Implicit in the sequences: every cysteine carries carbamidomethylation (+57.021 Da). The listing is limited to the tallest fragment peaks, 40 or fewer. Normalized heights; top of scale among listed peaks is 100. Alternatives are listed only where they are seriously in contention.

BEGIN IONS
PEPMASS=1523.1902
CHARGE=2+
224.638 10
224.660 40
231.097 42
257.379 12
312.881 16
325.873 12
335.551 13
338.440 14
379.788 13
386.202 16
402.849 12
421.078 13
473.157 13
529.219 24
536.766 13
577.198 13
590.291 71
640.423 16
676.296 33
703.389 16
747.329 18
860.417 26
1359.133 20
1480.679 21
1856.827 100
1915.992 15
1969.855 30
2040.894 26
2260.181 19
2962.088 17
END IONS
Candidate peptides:
1. TEVPGMGWFAICTDTENNTFALWEQK (tentative)
Assigned peaks: 590.291 [y(4)], 703.389 [y(5)], 1480.679 [y(12)], 1856.827 [y(15)], 2040.894 [y(17)], 231.097 [b(2)], 386.202 [y(3)-18], 529.219 [PGMGW internal]

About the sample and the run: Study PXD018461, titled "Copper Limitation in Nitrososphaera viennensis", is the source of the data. The sample was taken from Nitrososphaera viennensis EN76. The sample: strain: EN76; material: cells; treatment: copper limitation (TETA chelator); time: 13 days; extract: TRIzol protein extract. Enzyme: trypsin. Acquisition instrument: Q Exactive Plus. Fragments with a clear isotope pattern were recalculated as singly charged ions.